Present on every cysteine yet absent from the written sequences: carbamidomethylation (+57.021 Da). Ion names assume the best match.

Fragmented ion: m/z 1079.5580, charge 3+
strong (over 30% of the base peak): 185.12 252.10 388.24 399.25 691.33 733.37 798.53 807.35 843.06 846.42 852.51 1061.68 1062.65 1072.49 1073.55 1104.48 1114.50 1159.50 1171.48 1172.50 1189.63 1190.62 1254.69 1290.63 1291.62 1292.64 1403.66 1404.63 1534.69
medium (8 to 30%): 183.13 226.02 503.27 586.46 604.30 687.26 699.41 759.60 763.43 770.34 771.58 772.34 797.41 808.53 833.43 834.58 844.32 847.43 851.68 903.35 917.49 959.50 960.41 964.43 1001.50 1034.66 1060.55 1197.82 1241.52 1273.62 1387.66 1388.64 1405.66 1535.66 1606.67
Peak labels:
- y2, 252.10
- y3, 388.24
- y4, 503.27
- y5, 604.30
- y6, 733.37
- y7, 846.42
- y8, 959.50
- y9, 1060.55
- y10, 1189.63
- y11, 1290.63
- y12, 1403.66
- y13, 1534.69
- b8, 770.34
- b11, 1001.50
- b12, 1072.49
- b13, 1171.48
- b13^2, 586.46
- b16^2, 687.26
- b20^2, 851.68
- b21^2, 917.49
- y11-NH3, 1273.62
- b14-NH3, 1241.52
- b19-H2O^2, 807.35
- b20-H2O^2, 843.06
- b18-NH3^2 or b18-H2O^2, 772.34
- y7 iso1, 847.43
- y8 iso1, 960.41
- y11 iso1, 1291.62
- y12 iso1, 1404.63
- y13 iso1, 1535.66
Sequence: K(+8)APGFGGFGSSAVSGGSTAAMITETIIETDK(+8)PK(+8)
How sure: very strong
Chemical formula: C122[13C]18H226N30[15N]6O48S
Taxon: Homo sapiens
Neutral mass: 3235.652 Da
Order not shown by the fragments: K1-F8, G9-S11, S14-G16, S17-A20, P32-K33

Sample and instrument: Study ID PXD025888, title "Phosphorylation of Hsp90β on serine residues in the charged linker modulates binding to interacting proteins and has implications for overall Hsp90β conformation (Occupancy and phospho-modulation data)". Material from Homo sapiens was analysed. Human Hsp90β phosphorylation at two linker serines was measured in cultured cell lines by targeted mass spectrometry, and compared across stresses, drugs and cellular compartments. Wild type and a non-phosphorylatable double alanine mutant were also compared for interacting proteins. Run on Orbitrap Fusion. MS2 resolution: low (0.5 m/z tolerance).